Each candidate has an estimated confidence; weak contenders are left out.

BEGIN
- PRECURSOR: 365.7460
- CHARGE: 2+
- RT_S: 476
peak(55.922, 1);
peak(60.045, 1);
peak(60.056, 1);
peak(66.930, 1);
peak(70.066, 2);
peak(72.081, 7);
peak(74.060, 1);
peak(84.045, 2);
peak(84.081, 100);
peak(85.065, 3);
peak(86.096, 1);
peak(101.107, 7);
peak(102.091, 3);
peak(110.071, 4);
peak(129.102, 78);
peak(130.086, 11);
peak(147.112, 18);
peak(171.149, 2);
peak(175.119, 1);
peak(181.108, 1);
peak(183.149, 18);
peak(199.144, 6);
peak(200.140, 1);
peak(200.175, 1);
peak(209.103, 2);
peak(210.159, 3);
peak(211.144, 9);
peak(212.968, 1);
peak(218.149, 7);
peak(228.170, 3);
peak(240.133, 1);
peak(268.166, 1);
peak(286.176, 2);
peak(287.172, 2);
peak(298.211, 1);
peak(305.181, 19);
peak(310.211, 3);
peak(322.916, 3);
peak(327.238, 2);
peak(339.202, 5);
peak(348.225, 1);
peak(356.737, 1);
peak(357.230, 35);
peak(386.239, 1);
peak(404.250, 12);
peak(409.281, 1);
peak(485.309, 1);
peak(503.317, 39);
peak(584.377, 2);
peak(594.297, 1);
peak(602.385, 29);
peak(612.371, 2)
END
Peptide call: KVVVSAK
Confidence: 99%
Mods: none | Molecular formula: C33H63N9O9 | Precursor error: +3.5 ppm | Cleavages seen: 6 of 6 | Protein: Cytosol aminopeptidase (LAP3, P00727) | Protein positions: 170-176
Fragment matches: y1 = 147.112 | y2 = 218.149 | y3 = 305.181 | y4 = 404.250 | y5 = 503.317 | y6 = 602.385 | b2 = 228.170 | b3 = 327.238 | b6 = 584.377 | y1-H2O = 129.102 | y1-NH3 = 130.086 | y2-H2O = 200.140 | y3-H2O = 287.172 | y4-H2O = 386.239 | y5-H2O = 485.309 | b2-H2O = 210.159 | b2-NH3 = 211.144 | b3-NH3 = 310.211 | b4-NH3 = 409.281 | a1 = 101.107 | a2 = 200.175 | precursor-H2O++ = 356.737 | precursor-NH3++ = 357.230 | internal VV-CO = 171.149 | internal VV = 199.144 | internal VVS-H2O = 268.166 | internal VVS = 286.176 | internal VVV = 298.211 | imm(S) = 60.045 | imm(V) = 72.081 | imm(K-NH3) = 84.081

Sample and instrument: Organism(s): Bos taurus. Experimental condition: strain: German Holstein; material: kidney cortex and medulla; medium: total mixed ration, 15% crude protein. The enzyme used for digestion was trypsin. MS used: Q Exactive HF.